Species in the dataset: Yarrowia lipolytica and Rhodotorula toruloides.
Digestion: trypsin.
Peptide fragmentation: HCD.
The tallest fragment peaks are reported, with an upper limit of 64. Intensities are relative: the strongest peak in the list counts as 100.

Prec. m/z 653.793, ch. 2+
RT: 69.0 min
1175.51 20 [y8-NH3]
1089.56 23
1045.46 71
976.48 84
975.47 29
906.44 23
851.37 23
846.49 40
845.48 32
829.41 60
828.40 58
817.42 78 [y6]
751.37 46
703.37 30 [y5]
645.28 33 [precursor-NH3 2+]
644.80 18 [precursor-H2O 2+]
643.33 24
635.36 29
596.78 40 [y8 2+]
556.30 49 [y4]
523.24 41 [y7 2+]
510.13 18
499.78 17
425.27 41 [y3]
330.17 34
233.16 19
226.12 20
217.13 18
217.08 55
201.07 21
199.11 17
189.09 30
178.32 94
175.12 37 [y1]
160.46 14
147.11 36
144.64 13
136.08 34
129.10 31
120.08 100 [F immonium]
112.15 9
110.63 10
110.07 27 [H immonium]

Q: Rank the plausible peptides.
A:
  GGFC[+125.0477]NFMHLR	confident, 99%

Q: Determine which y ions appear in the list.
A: y1, y3, y4, y5, y6, y7 and y8.

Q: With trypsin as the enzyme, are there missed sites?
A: No site was missed.